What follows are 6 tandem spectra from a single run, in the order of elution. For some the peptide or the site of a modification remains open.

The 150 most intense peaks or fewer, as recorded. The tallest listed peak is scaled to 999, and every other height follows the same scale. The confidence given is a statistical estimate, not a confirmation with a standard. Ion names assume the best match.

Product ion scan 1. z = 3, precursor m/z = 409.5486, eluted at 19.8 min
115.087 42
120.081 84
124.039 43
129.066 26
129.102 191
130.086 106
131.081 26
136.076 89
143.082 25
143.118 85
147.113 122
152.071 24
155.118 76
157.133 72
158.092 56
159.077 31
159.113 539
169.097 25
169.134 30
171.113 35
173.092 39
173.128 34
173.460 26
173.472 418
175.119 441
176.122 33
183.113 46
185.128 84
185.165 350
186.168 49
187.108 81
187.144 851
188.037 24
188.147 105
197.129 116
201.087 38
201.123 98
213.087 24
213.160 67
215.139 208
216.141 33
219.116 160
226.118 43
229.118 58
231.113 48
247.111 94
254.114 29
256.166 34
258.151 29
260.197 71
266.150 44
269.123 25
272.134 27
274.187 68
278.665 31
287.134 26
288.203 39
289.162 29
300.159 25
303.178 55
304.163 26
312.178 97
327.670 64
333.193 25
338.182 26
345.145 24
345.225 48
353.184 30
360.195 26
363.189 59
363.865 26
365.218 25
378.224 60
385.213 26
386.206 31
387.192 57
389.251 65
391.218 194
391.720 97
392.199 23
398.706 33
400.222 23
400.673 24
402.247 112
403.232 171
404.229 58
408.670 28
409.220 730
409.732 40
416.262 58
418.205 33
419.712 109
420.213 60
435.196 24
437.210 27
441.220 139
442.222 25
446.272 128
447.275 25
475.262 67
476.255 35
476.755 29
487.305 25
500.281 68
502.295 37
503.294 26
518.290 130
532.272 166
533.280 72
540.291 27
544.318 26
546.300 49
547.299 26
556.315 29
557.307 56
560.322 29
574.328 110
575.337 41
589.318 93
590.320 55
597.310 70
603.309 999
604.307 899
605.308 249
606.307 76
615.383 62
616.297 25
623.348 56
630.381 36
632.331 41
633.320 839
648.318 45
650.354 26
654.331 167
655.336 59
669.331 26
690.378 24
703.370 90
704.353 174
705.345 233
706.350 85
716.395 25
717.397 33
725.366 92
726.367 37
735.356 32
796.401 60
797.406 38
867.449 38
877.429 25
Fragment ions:
- 175.119: y1 +R
- 312.178: y2 +H
- 441.220: y3 +E
- 540.291: y4 +V
- 597.310: y5 +G
- 654.331: y6 +G
- 327.670: y6++
- 725.366: y7 +A
- 363.189: y7++
- 796.401: y8 +A
- 398.706: y8++
- 867.449: y9 +A
- 247.111: b2 +M(ox)V
- 360.195: b3 +L
- 158.092: y1-NH3
- 183.113: b2-CH4SO
- 623.348: b8-CH4SO
- 219.116: a2
- 176.122: y1 isotope
- 442.222: y3 isotope
- 655.336: y6 isotope
- 726.367: y7 isotope
- 797.406: y8 isotope
First choice: M(ox)VLAAAGGVEHR
Assignment confidence: 90%

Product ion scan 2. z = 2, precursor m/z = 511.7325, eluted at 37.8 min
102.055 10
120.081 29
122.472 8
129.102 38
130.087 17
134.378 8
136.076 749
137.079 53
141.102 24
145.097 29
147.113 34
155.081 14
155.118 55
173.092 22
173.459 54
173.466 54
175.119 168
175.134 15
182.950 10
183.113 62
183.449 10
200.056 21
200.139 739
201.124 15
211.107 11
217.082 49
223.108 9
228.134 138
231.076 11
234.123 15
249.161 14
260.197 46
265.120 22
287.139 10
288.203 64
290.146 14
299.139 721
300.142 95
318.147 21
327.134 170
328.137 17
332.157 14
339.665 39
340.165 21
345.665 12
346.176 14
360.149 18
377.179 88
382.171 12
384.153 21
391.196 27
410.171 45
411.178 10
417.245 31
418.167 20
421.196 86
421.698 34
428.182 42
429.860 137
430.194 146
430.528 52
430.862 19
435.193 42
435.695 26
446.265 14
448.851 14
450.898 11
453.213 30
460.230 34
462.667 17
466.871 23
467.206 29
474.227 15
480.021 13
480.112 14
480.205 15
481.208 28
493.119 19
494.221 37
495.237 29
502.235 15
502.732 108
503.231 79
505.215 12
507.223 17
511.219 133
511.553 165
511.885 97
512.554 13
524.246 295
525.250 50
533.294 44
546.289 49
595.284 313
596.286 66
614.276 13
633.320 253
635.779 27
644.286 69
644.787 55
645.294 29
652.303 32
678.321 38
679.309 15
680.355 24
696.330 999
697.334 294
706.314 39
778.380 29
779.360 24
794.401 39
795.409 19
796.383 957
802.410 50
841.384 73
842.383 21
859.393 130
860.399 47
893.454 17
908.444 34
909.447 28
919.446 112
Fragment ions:
- 175.119: y1 +R
- 290.146: y2 +D
- 377.179: y3 +S
- 524.246: y4 +F
- 595.284: y5 +A
- 696.330: y6 +T
- 859.393: y7 +Y
- 327.134: b2 +YY
- 428.182: b3 +T
- 360.149: y3-NH3
- 507.223: y4-NH3
- 678.321: y6-H2O
- 679.309: y6-NH3
- 339.665: y6-H2O++
- 841.384: y7-H2O
- 421.196: y7-H2O++
- 410.171: b3-H2O
- 481.208: b4-H2O
- 299.139: a2
- 502.732: prec-H2O++
- 145.097: internal TA-CO
- 155.081: internal TA-H2O
- 173.092: internal TA
- 265.120: internal YT
- 120.081: immonium F
- 136.076: immonium Y
- 137.079: immonium Y isotope
- 300.142: a2 isotope
- 328.137: b2 isotope
- 340.165: y6-H2O++ isotope
- 411.178: b3-H2O isotope
- 421.698: y7-H2O++ isotope
- 503.231: prec-H2O++ isotope
- 525.250: y4 isotope
- 596.286: y5 isotope
- 697.334: y6 isotope
- 842.383: y7-H2O isotope
- 860.399: y7 isotope
First choice: YYTAFSDR
Assignment confidence: 99%
Likely interfering peptide: NIYSEELR, charge 2, m/z 512.26; its peaks: b2 228.134, y2 288.203, b3 391.196, y3 417.245, y4 546.289, y5 633.320, y6 796.383

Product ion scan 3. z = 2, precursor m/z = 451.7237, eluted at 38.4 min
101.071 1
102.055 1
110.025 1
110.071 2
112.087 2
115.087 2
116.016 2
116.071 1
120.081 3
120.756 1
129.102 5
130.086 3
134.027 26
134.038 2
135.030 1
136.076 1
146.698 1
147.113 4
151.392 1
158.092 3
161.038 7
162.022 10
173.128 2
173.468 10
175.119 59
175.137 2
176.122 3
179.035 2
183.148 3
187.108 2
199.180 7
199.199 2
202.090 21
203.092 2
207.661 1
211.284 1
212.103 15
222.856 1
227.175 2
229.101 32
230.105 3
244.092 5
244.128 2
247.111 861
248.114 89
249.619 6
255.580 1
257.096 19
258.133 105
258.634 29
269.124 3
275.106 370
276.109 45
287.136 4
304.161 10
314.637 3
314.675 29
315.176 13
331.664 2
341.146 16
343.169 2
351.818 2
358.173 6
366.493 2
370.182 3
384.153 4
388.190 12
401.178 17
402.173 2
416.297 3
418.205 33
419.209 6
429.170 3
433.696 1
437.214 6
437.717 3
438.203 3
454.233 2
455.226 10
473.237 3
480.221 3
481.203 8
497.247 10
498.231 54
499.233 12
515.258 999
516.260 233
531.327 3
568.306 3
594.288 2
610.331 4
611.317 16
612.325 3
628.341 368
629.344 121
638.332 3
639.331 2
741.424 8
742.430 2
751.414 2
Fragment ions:
- 175.119: y1 +R
- 304.161: y2 +E
- 418.205: y3 +N
- 515.258: y4 +P
- 258.133: y4++
- 628.341: y5 +I
- 314.675: y5++
- 741.424: y6 +I
- 275.106: b2 +C(cm)I
- 388.190: b3 +I
- 158.092: y1-NH3
- 287.136: y2-NH3
- 401.178: y3-NH3
- 497.247: y4-H2O
- 498.231: y4-NH3
- 249.619: y4-NH3++
- 610.331: y5-H2O
- 611.317: y5-NH3
- 257.096: b2-H2O
- 370.182: b3-H2O
- 134.027: a1
- 247.111: a2
- 199.180: internal II-CO
- 212.103: internal PN
- 227.175: internal II
- 244.092: internal NE
- 341.146: internal PNE
- 454.233: internal IPNE
- 102.055: immonium E
- 112.087: immonium R-NH3
- 135.030: a1 isotope
- 176.122: y1 isotope
- 248.114: a2 isotope
- 258.634: y4++ isotope
- 276.109: b2 isotope
- 315.176: y5++ isotope
- 419.209: y3 isotope
- 499.233: y4-NH3 isotope
- 516.260: y4 isotope
- 612.325: y5-NH3 isotope
- 629.344: y5 isotope
- 742.430: y6 isotope
First choice: C(cm)IIPNER
Assignment confidence: 99%

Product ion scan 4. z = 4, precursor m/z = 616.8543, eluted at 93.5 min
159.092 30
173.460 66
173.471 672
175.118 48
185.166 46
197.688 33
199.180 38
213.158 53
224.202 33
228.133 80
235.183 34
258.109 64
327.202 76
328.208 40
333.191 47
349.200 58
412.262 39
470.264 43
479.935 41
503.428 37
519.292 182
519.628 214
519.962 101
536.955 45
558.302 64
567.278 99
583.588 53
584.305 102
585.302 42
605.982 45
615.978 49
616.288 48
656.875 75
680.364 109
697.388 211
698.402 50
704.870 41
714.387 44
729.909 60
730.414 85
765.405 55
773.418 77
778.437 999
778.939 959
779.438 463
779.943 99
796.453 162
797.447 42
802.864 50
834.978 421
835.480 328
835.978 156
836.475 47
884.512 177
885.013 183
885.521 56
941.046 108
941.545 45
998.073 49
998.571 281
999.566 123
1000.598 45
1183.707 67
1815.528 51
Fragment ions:
- 333.191: y2 +WK
- 773.418: y6
- 998.571: y8 +PK
- 729.909: y12++
- 778.437: y13++ +P
- 519.292: y13+++
- 834.978: y14++ +I
- 884.512: y15++ +V
- 941.046: y16++ +L
- 998.073: y17++ +N
- 470.264: b5
- 584.305: b6 +N
- 697.388: b7 +L
- 796.453: b8 +V
- 567.278: b6-NH3
- 680.364: b7-NH3
- 185.166: internal LV-CO
- 213.158: internal LV
- 228.133: internal IN
- 258.109: internal GEA
- 327.202: internal NLV
- 558.302: internal PFQGK
- 159.092: immonium W
- 519.628: y13+++ isotope
- 519.962: y13+++ 2nd isotope
- 730.414: y12++ isotope
- 778.939: y13++ isotope
- 779.438: y13++ 2nd isotope
- 779.943: y13++ 3rd isotope
- 835.480: y14++ isotope
- 835.978: y14++ 2nd isotope
- 836.475: y14++ 3rd isotope
- 885.013: y15++ isotope
- 885.521: y15++ 2nd isotope
- 941.545: y16++ isotope
- 999.566: y8 isotope
First choice: VGEAINLVIPFQGKPKPELTWK
Assignment confidence: 90%

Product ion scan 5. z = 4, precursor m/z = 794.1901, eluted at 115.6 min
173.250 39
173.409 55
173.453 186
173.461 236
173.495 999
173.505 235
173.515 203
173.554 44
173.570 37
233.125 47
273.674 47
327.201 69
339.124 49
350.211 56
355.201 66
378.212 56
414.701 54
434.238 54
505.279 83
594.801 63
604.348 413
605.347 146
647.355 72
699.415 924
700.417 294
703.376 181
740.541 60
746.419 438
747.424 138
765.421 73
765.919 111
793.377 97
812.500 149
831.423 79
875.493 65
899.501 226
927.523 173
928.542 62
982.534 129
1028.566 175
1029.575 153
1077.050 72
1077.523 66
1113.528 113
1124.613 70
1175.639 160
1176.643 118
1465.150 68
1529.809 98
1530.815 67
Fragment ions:
- 699.415: y6
- 350.211: y6++
- 812.500: y7 +I
- 927.523: y8 +D
- 1028.566: y9 +T
- 1175.639: y10 +F
- 1529.809: y14
- 765.421: y14++
- 434.238: b5
- 505.279: b6 +A
- 647.355: b8 +AA
- 746.419: b9 +V
- 1124.613: b13
- 355.201: internal VPTG
- 700.417: y6 isotope
- 747.424: b9 isotope
- 765.919: y14++ isotope
- 1029.575: y9 isotope
- 1176.643: y10 isotope
- 1530.815: y14 isotope
First choice: AAPPPAAAVPPPSPGVAPVPTGVFTDIPISNIR
Assignment confidence: 90%

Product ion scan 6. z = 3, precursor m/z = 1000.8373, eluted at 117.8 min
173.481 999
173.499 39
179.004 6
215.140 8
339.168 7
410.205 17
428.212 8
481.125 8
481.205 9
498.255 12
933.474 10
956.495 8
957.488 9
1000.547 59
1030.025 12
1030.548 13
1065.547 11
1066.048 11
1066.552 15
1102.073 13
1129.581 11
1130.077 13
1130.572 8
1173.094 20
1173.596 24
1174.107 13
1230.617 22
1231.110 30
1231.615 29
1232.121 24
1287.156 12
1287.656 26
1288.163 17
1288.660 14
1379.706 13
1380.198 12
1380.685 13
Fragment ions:
- 933.474: y9
- 956.495: y18++
- 1030.025: y19++ +F
- 1065.547: y20++ +A
- 1129.581: y22++ +GA
- 1173.094: y23++ +S
- 1230.617: y24++ +D
- 1287.156: y25++ +I
- 1379.706: y28++ +GGA
- 428.212: b5
- 339.168: b4-H2O
- 410.205: b5-H2O
- 215.140: a2
- 1066.048: y20++ isotope
- 1066.552: y20++ 2nd isotope
- 1130.077: y22++ isotope
- 1130.572: y22++ 2nd isotope
- 1173.596: y23++ isotope
- 1174.107: y23++ 2nd isotope
- 1231.110: y24++ isotope
- 1231.615: y24++ 2nd isotope
- 1232.121: y24++ 3rd isotope
- 1287.656: y25++ isotope
- 1288.163: y25++ 2nd isotope
- 1288.660: y25++ 3rd isotope
- 1380.198: y28++ isotope
First choice: ELGGAIDSGAAFVLEQATSHISNSTQAAVR
Assignment confidence: 60%

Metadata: Material from Sus scrofa was analysed. Experimental condition: material: vocal fold; treatment: native (not decellularized). The proteins underwent trypsin digestion. Which instrument? Orbitrap Fusion.